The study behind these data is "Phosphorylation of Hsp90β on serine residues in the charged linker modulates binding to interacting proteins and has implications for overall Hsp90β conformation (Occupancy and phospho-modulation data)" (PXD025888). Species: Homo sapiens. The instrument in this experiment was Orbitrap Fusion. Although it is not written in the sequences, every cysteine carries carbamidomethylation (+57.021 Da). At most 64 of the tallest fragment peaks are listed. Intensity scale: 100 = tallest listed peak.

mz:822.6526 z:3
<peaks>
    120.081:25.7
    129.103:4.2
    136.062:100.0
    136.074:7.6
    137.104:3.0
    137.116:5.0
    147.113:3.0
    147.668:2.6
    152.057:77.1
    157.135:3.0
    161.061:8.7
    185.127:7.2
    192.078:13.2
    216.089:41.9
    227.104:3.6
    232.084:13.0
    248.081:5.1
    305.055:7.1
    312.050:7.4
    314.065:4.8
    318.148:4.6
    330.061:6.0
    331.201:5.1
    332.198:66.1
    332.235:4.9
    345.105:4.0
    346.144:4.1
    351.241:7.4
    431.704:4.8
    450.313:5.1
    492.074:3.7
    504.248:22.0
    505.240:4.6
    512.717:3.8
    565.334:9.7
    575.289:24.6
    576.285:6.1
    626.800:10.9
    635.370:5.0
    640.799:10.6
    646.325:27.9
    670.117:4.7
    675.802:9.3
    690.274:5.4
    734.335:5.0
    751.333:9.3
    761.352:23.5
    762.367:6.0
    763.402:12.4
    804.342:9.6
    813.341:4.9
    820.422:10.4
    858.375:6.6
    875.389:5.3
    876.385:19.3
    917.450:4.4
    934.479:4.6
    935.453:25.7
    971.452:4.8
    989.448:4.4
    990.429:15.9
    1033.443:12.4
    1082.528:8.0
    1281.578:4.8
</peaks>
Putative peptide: LAR[+10.0083]VDS[+79.9663]EGDFS[+79.9663]ENDDAAGDFR[+10.0083] (99%)
Elemental formula: C82[13C]12H142N20[15N]8O45P2
Monoisotopic mass: 2464.9324 Da
Bonds covered: 12 of 20
Source protein: A-kinase anchor protein 8 (AKAP8, O43823)
Organism: Homo sapiens
Observed mass: 2464.936 Da
Order taken from the database: L1-A2, S6-D9, F10-E12, G18-D19, F20-R21
Peak annotations: 120.081: immonium F, 157.135: a_2, 185.127: b_2, 332.198: y_2, 345.105: internal NDD, 351.241: b_3, 450.313: b_4, 504.248: y_4, 565.334: b_5, 575.289: y_5, 576.285: y_5 iso1, 646.325: y_6, 761.352: y_7, 762.367: y_7 iso1, 763.402: b_7-98, 804.342: b_14-98^2, 820.422: b_8-98, 858.375: y_8-18, 876.385: y_8, 935.453: b_9-98, 990.429: y_9, 1033.443: b_9, 1082.528: b_10-98